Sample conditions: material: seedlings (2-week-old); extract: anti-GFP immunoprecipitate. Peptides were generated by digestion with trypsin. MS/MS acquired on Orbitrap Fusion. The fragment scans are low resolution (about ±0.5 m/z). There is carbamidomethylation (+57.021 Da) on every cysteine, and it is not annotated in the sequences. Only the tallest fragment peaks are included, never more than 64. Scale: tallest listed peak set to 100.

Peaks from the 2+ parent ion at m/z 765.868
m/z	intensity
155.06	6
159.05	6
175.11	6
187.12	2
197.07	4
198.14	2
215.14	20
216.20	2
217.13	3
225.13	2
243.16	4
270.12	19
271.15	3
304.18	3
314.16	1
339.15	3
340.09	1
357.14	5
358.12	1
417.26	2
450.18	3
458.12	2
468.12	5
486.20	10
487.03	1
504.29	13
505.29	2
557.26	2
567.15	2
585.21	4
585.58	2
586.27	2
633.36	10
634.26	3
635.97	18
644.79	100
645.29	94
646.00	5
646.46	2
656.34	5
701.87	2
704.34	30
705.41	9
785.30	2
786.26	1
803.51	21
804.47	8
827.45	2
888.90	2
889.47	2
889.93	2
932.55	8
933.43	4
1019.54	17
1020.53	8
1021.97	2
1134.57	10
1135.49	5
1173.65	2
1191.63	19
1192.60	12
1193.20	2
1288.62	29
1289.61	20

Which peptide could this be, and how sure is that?
1. ELPGDSEVAESLER (confident)

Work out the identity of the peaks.
y1 = 175.11, y2 = 304.18, y3 = 417.26, y4 = 504.29, y5 = 633.36, y6 = 704.34, y7 = 803.51, y8 = 932.55, y9 = 1019.54, y10 = 1134.57, y11 = 1191.63, y12 = 1288.62, y12 2+ = 644.79, b2 = 243.16, b8 = 827.45, y12-H2O 2+ = 635.97, b2-H2O = 225.13, a2 = 215.14, y4 M+1 = 505.29, y5 M+1 = 634.26, y6 M+1 = 705.41, y7 M+1 = 804.47, y8 M+1 = 933.43, y9 M+1 = 1020.53, y10 M+1 = 1135.49, y11 M+1 = 1192.60, y12 M+1 = 1289.61